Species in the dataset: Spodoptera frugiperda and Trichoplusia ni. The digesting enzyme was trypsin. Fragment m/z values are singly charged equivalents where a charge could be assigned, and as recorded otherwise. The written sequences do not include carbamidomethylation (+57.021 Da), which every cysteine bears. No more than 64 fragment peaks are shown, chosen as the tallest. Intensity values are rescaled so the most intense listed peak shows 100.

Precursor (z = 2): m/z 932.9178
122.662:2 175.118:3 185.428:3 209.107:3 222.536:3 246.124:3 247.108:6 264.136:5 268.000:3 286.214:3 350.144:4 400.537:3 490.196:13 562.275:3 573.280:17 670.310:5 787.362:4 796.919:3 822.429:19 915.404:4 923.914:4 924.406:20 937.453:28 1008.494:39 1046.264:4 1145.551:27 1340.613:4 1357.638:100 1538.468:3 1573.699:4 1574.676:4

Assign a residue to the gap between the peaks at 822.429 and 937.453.
Gap 115.024: aspartate (D), residue mass 115.027.

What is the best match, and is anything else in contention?
QYTDPDHADFLNCIR
Est. probability: 0.99

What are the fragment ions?
y11 1357.638 | y8 1008.494 | y7 937.453 | y9 1145.551 | precursor-NH3++ 924.406 | y6 822.429 | y9++ 573.280 | b4-H2O 490.196 | a2 264.136 | y11-H2O++ 670.310 | y13 1573.699 | precursor-H2O++ 923.914 | y11-NH3 1340.613 | PDH internal 350.144 | y13++ 787.362 | y4 562.275 | y1 175.118

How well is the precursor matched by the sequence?
The calculated m/z is 932.9178, so the error is 0.0 ppm.